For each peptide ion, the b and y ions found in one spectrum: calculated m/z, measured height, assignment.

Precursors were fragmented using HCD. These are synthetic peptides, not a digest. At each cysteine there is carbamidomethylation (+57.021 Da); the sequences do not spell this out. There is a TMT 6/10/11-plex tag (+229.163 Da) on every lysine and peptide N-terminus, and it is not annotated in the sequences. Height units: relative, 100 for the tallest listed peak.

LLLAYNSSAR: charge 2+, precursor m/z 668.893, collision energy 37
175.119	67 (y1)
246.156	9 (y2)
333.188	8 (y3)
343.254	100 (b1)
420.220	10 (y4)
456.338	77 (b2)
534.263	12 (y5)
569.422	69 (b3)
640.460	98 (b4)
697.326	22 (y6)
768.363	50 (y7)
803.523	38 (b5)
881.448	62 (y8)
917.566	23 (b6)
994.532	87 (y9)
1004.598	10 (b7)
1091.630	7 (b8)

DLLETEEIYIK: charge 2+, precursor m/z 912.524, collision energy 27
345.197	50 (b1)
376.276	100 (y1)
458.281	48 (b2)
489.360	45 (y2)
571.365	54 (b3)
652.423	65 (y3)
700.408	60 (b4)
765.507	29 (y4)
801.456	18 (b5)
894.550	34 (y5)
930.498	28 (b6)
1023.592	15 (y6)
1059.541	38 (b7)
1124.640	31 (y7)
1172.625	36 (b8)
1253.683	23 (y8)
1335.688	22 (b9)
1366.767	11 (y9)
1448.772	15 (b10)
1479.851	10 (y10)

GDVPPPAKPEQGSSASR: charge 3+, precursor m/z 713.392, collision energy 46
175.119	12 (y1)
262.151	2 (y2)
287.192	5 (b1)
333.188	2 (y3)
402.219	100 (b2)
420.220	2 (y4)
501.287	45 (b3)
507.252	2 (y5)
564.274	4 (y6)
598.340	8 (b4)
610.874	4 (b8++)
638.346	2 (y10++)
673.865	1 (y11++)
692.332	12 (y7)
695.393	1 (b5)
722.391	10 (y12++)
770.918	10 (y13++)
819.444	2 (y14++)
821.375	3 (y8)
863.482	2 (b7)
918.428	34 (y9)
1275.685	3 (y10)
1346.723	4 (y11)
1443.775	9 (y12)
1540.828	6 (y13)
1637.881	2 (y14)

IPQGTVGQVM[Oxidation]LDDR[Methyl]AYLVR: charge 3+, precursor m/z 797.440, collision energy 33
175.119	20 (y1)
274.187	2 (y2)
343.254	100 (b1)
396.248	25 (y6++)
453.761	37 (y7++)
550.335	2 (y4)
568.366	3 (b3)
621.372	4 (y5)
625.387	2 (b4)
726.435	7 (b5)
825.503	6 (b6)
906.516	4 (y7)
911.978	5 (y16++)
976.007	3 (y17++)
1002.525	2 (b16++)
1010.583	5 (b8)
1024.533	55 (y18++)
1059.067	3 (b17++)
1108.601	6 (b18++)
1484.798	4 (b12)
1599.825	2 (b13)

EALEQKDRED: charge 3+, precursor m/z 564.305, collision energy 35
134.045	5 (y1)
359.213	20 (b1)
419.188	67 (y3)
430.250	26 (b2)
510.270	25 (y6++)
534.215	5 (y4)
543.334	28 (b3)
579.350	29 (b6++)
631.333	12 (y8++)
636.864	100 (b7++)
666.852	28 (y9++)
672.377	31 (b4)

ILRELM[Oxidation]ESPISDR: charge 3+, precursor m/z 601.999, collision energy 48
175.119	100 (y1)
290.146	8 (y2)
294.161	5 (y5++)
306.723	22 (b3++)
343.254	38 (b1)
371.245	14 (b4++)
377.178	15 (y3)
427.787	8 (b5++)
456.338	21 (b2)
490.262	9 (y4)
501.304	5 (b6++)
565.826	4 (b7++)
587.315	26 (y5)
609.342	2 (b8++)
674.347	18 (y6)
741.482	1 (b4)
803.389	6 (y7)
854.566	1 (b5)

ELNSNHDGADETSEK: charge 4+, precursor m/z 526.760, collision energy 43
376.276	100 (y1)
462.740	5 (b6++)
505.318	54 (y2)
520.254	17 (b7++)
548.765	12 (b8++)
584.283	10 (b9++)
592.350	36 (y3)
641.797	37 (b10++)
706.318	5 (b11++)
787.415	4 (b5)

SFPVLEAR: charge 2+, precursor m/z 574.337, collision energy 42
175.119	61 (y1)
246.156	100 (y2)
317.202	47 (b1)
342.706	2 (y6++)
375.199	5 (y3)
464.271	70 (b2)
488.283	6 (y4)
561.323	9 (b3)
587.351	4 (y5)
660.392	49 (b4)
684.404	22 (y6)
773.476	15 (b5)
831.472	6 (y7)
902.518	9 (b6)